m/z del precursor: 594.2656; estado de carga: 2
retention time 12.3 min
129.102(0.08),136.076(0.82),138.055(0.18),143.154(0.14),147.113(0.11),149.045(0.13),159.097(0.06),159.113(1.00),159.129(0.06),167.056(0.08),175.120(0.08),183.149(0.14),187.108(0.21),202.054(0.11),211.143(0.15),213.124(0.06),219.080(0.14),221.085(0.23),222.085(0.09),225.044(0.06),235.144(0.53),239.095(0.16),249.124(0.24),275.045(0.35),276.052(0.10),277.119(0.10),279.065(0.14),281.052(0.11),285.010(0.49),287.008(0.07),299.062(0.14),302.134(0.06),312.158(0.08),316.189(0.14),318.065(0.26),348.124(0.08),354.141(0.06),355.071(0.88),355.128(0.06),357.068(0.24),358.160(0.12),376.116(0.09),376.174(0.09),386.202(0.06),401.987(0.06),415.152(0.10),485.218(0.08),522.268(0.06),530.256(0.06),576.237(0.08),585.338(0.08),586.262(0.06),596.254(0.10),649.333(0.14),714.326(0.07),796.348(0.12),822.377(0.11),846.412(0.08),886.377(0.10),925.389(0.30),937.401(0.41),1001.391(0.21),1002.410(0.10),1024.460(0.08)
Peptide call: YVEDNYQEK
Assignment confidence: almost certain, 99%
Mods: none; Monoisotopic mass: 1186.5142 Da; Mass error: +2.0 ppm; Explained intensity: 19%; Bond coverage: 4 of 8; Observed mass: 1186.517 Da; Order not shown by the fragments: D4-E8
Fragment ions: 129.102 y1-H2O, 136.076 imm. Y, 147.113 y1, 235.144 a2, 386.202 y3-H2O, 796.348 y6, 925.389 y7, 1024.460 y8
Probable co-eluting peptide: SVDGDQTYM(ox)R (2+, m/z 594.25): 175.120 y1, 187.108 b2, 302.134 b3, 485.218 y3, 586.262 y4, 714.326 y5, 886.377 y7

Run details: Proteins were cut into peptides with trypsin. Data were collected with HCD fragmentation on Orbitrap Exploris 240.